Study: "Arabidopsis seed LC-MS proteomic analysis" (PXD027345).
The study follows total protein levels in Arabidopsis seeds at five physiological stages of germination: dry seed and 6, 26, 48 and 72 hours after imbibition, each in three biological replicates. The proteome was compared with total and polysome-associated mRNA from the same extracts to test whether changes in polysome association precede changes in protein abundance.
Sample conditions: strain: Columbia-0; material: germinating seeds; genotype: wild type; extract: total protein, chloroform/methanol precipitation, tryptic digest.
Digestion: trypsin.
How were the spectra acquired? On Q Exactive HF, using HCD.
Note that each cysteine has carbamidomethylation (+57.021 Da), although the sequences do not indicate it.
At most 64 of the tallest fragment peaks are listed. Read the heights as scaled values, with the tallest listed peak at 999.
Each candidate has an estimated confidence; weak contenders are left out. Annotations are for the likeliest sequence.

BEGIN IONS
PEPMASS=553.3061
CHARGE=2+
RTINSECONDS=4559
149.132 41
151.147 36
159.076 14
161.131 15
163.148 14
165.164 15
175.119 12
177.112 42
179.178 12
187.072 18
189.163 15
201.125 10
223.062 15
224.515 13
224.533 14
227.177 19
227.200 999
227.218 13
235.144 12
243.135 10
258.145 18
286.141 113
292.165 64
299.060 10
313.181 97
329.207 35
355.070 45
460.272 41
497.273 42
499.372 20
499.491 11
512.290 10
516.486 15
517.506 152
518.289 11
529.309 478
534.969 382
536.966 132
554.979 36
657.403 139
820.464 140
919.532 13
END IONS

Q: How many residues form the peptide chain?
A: 10 residues.

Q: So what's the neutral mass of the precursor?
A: 1104.598 Da, found by subtracting 1.00728 from the m/z and multiplying the difference by 2.

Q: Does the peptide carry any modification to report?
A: None to report.

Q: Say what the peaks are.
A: 175.12 y1 | 529.31 y5 | 657.40 y6 | 329.21 y6^2 | 820.46 y7 | 919.53 y8 | 460.27 y8^2 | 187.07 b2 | 286.14 b3 | 512.29 y5-17 | 159.08 a2 | 258.15 a3

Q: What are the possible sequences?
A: ADVYKPSLGR (99%)

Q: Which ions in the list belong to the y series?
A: y1, y5, y6, y7 and y8.

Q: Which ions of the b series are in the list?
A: b2 and b3.